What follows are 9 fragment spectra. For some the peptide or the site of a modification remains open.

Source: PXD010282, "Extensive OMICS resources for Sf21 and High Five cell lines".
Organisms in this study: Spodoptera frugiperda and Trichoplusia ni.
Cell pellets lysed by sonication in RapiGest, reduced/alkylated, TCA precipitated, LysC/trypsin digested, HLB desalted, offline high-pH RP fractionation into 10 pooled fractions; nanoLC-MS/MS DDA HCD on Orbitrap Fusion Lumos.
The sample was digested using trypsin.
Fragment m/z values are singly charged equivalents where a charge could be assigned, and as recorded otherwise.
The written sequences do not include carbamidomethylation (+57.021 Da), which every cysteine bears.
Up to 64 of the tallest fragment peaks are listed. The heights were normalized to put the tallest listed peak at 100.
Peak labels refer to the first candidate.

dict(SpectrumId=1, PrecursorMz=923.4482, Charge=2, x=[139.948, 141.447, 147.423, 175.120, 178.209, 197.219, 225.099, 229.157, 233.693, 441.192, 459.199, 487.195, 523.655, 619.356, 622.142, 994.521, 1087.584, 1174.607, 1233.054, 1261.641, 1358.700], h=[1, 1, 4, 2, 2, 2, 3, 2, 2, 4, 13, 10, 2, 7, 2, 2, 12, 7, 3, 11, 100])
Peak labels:
| m/z | ion |
|---|---|
| 175.120 | y1 +R |
| 619.356 | y5 |
| 1087.584 | y9 |
| 1174.607 | y10 +S |
| 1261.641 | y11 +S |
| 1358.700 | y12 +P |
| 487.195 | b4 |
| 459.199 | a4 |
| 225.099 | internal-SH |
Likeliest peptide: FDSHPSSPEELPAYLR with an M+1 precursor
Est. probability: 90%
Modified residues: none
Formula: C83H121N21O27
Theoretical neutral mass: 1843.8741 Da
Intensity explained: 86%

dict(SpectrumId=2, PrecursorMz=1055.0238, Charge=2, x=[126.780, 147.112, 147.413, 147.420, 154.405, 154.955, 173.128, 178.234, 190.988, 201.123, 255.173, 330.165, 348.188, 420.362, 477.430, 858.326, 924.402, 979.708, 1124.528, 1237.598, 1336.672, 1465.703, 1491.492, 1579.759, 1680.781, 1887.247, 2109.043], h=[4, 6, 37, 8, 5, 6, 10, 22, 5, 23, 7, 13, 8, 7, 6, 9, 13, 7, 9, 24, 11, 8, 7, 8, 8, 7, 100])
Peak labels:
| m/z | ion |
|---|---|
| 147.112 | y1 +K |
| 348.188 | y3 +SN |
| 924.402 | y8 |
| 1124.528 | y10 +SL |
| 1237.598 | y11 +L |
| 1336.672 | y12 +V |
| 1465.703 | y13 +E |
| 1579.759 | y14 +N |
| 1680.781 | y15 +T |
| 201.123 | b2 +TV |
| 330.165 | b3 +E |
| 173.128 | a2 |
Likeliest peptide: TVEVTNEVLSLPEEAQSNK + a sodium ion in place of a proton (+21.982 Da) (site open)
Est. probability: 90%

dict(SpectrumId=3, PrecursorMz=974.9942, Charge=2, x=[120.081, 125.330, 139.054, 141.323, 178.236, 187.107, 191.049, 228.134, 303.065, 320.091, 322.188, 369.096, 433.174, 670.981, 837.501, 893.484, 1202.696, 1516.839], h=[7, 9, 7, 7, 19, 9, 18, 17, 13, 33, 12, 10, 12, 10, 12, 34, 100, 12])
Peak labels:
| m/z | ion |
|---|---|
| 322.188 | y2 +FR |
| 893.484 | y8 |
| 1202.696 | y11 +PLV |
| 191.049 | b1 +[+43.0058]-M[+15.9949] |
| 320.091 | b2 +E |
| 433.174 | b3 +L |
| 228.134 | internal-VQ |
| 120.081 | immonium F |
Likeliest peptide: [+43.0058]-M[+15.9949]ELGEQPLVQTASAIFR
Est. probability: 40%
Competing matches: none of these, probability 60%

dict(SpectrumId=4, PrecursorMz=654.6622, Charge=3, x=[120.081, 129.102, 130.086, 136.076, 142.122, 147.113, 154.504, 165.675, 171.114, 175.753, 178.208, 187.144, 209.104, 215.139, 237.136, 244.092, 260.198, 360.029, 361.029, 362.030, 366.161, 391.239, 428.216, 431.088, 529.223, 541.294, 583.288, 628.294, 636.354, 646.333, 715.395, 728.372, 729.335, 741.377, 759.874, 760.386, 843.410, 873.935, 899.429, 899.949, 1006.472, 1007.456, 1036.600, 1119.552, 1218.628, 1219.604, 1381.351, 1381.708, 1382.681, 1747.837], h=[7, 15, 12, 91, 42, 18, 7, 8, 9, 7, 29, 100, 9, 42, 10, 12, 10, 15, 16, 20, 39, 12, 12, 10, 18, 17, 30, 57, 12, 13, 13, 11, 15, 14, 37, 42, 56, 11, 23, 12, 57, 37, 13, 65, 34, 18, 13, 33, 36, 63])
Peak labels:
| m/z | ion |
|---|---|
| 147.113 | y1 +K |
| 260.198 | y2 +L |
| 391.239 | y3 +M |
| 728.372 | y6 +EAH |
| 843.410 | y7 +D |
| 1006.472 | y8 +Y |
| 1119.552 | y9 +I |
| 1218.628 | y10 +V |
| 1381.708 | y11 +Y |
| 759.874 | y12^2 +H |
| 873.935 | y14^2 +PM |
| 215.139 | b2 +IT |
| 129.102 | y1-H2O |
| 130.086 | y1-NH3 |
| 187.144 | a2 |
| 209.104 | internal-AH |
| 366.161 | internal-PMH |
| 529.223 | internal-PMHY |
| 628.294 | internal-PMHYV |
| 741.377 | internal-PMHYVI |
| 136.076 | immonium Y |
Likeliest peptide: ITPMHYVIYDEAHMLK with an M+1 precursor
Est. probability: 99%
Modified residues: none
Formula: C90H137N21O24S2
Theoretical neutral mass: 1959.9587 Da
Intensity explained: 57%

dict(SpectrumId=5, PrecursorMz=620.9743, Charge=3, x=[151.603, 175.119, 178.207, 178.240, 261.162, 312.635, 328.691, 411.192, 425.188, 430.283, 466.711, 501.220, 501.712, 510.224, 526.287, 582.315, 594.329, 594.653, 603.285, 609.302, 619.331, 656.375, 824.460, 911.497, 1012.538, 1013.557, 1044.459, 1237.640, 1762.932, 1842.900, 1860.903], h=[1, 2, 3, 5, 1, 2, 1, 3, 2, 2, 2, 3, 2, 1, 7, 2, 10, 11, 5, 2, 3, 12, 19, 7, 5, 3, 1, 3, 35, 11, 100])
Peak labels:
| m/z | ion |
|---|---|
| 175.119 | y1 +R |
| 430.283 | y4 +AAL |
| 656.375 | y6 +PE |
| 328.691 | y6^2 |
| 824.460 | y8 +PA |
| 911.497 | y9 +S |
| 1012.538 | y10 +T |
| 1237.640 | y12 +PQ |
| 619.331 | y12^2 |
| 312.635 | b5^2 |
| 425.188 | b7^2 +PQ |
| 603.285 | b11^2 |
| 526.287 | b5-H3PO4 |
| 466.711 | b8-H2O^2 |
| 510.224 | b9-H2O^2 |
| 1860.903 | precursor |
Likeliest peptide: SGRRS[+79.9663]PQTSPAPEAALR
Est. probability: 70%
Competing matches: S[+79.9663]GRRSPQTSPAPEAALR, probability 15%

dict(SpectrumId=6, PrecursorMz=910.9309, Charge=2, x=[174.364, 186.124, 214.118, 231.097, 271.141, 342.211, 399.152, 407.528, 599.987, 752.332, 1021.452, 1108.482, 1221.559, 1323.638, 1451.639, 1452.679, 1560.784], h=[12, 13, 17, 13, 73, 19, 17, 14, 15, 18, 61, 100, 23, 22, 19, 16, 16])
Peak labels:
| m/z | ion |
|---|---|
| 752.332 | y6 |
| 1021.452 | y9 +PGD |
| 1108.482 | y10 +S |
| 1221.559 | y11 +I |
| 1451.639 | y13 +ET |
| 271.141 | b3 +GVN |
| 186.124 | internal-VN-CO |
| 214.118 | internal-VN |
| 231.097 | internal-ET |
| 399.152 | internal-PGDE |
Likeliest peptide: GVNVETISPGDES[+27.9949]TYPK
Est. probability: 35%
Competing matches: none of these, probability 65%

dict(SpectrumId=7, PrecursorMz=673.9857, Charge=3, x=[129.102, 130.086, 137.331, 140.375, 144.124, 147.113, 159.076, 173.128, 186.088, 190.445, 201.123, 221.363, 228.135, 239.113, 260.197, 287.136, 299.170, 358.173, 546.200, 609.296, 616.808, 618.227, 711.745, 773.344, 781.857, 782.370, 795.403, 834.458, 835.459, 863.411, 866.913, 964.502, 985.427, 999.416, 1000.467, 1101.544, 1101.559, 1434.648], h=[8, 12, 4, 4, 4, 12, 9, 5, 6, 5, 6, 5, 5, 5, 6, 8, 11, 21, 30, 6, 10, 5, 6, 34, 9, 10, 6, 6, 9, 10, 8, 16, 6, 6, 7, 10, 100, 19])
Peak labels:
| m/z | ion |
|---|---|
| 147.113 | y1 +K |
| 863.411 | y8 |
| 1000.467 | y9 +H |
| 1434.648 | y13 |
| 781.857 | y14^2 +Q |
| 866.913 | y16^2 +AV |
| 159.076 | b2 +TG |
| 287.136 | b3 +Q |
| 358.173 | b4 +A |
| 129.102 | y1-H2O |
| 130.086 | y1-NH3 |
| 773.344 | y14-NH3^2 |
| 299.170 | internal-QAV |
Likeliest peptide: TGQAVQAFDTHDSDVNSVK with an M+1 precursor
Est. probability: 90%
Modified residues: none
Formula: C84H131N25O33
Theoretical neutral mass: 2017.9341 Da
Intensity explained: 37%

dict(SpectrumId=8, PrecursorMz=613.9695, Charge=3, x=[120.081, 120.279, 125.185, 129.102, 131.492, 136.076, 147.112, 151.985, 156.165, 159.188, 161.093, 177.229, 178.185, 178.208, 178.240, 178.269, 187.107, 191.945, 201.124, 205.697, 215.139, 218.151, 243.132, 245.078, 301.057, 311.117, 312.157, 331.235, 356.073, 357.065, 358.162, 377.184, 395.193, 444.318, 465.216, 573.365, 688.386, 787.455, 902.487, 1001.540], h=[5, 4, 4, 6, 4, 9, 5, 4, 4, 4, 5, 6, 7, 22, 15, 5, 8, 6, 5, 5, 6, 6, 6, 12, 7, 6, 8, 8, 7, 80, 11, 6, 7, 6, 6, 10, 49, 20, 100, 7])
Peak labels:
| m/z | ion |
|---|---|
| 147.112 | y1 +K |
| 218.151 | y2 +A |
| 331.235 | y3 +L |
| 444.318 | y4 +L |
| 573.365 | y5 +E |
| 688.386 | y6 +D |
| 787.455 | y7 +V |
| 902.487 | y8 +D |
| 1001.540 | y9 +V |
| 243.132 | b2 +EL |
| 129.102 | y1-H2O |
| 201.124 | y2-NH3 |
| 312.157 | b3-H2O |
| 215.139 | a2 |
| 245.078 | internal-DE |
| 358.162 | internal-DEL |
| 136.076 | immonium Y |
Likeliest peptide: ELSTYDEVDVDELLAK with an M+1 precursor
Est. probability: 99%
Modified residues: none
Formula: C80H127N17O32
Theoretical neutral mass: 1837.8833 Da
Intensity explained: 55%

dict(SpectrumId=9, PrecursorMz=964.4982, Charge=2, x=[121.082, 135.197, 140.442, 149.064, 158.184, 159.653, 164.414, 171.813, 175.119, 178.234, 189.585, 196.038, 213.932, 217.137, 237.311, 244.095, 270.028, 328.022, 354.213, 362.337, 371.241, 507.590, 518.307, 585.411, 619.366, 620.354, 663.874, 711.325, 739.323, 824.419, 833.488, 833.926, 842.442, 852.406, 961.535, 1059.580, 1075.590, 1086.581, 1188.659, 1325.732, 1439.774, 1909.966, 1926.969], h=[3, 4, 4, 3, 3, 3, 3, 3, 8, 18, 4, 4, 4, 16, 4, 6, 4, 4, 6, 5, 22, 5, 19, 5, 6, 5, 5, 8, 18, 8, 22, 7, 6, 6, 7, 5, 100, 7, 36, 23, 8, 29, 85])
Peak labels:
| m/z | ion |
|---|---|
| 175.119 | y1 +R |
| 371.241 | y3 +PV |
| 518.307 | y4 +F |
| 619.366 | y5 +T |
| 833.488 | y7 +TI |
| 961.535 | y8 +Q |
| 1075.590 | y9 +N |
| 1188.659 | y10 +I |
| 1325.732 | y11 +H |
| 1439.774 | y12 +N |
| 739.323 | b6 |
| 852.406 | b7 +I |
| 354.213 | y3-NH3 |
| 217.137 | a2 |
| 711.325 | a6 |
| 244.095 | internal-NE |
Likeliest peptide: MINENHINQTITFPVR with an M+1 precursor
Est. probability: 99%
Modified residues: none
Formula: C84H135N25O25S
Theoretical neutral mass: 1925.9782 Da
Intensity explained: 56%